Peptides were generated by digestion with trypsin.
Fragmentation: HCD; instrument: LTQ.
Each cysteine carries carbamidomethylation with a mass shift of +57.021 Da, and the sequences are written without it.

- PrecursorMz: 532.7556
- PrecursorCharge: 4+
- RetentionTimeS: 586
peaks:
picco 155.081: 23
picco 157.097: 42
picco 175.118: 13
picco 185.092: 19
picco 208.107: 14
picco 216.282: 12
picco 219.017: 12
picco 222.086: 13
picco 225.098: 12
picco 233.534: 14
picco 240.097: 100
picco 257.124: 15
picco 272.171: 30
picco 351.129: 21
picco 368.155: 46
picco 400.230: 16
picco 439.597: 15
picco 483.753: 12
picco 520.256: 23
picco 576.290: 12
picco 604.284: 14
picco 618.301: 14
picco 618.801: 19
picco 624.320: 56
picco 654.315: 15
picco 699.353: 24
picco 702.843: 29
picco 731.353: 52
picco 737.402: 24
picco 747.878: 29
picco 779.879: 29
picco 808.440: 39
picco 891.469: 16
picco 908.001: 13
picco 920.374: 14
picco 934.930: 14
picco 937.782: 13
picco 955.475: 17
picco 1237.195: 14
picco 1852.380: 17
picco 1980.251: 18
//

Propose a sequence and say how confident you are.
1. EQQPSPGPAGSHM(ox)AISHQPR, 0.99

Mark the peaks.
- 240.097: b2-H2O
- 624.320: y5
- 731.353: y14²⁺
- 368.155: b3-H2O
- 157.097: internal-PS-CO
- 808.440: y7
- 272.171: y2
- 747.878: y15-CH4SO²⁺
- 702.843: y13²⁺
- 779.879: y15²⁺
- 699.353: y14-CH4SO²⁺
- 737.402: y6
- 520.256: y15³⁺
- 155.081: internal-PG
- 185.092: internal-PS
- 618.801: y11²⁺
- 955.475: y8
- 400.230: y3
- 654.315: y12²⁺
- 257.124: internal-QQ
- 175.118: y1
- 225.098: internal-SH

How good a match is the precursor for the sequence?
A theoretical m/z of 532.7552 puts the error at +0.8 ppm.

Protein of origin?
MKIAA0450 protein (mKIAA0450, Q6ZQB0), residues 154 to 173 (not unique: other genes encoding it, 1).

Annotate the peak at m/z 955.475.
The signal at m/z 955.475 is annotated y8: the last 8 residues (MAISHQPR), charge 1+.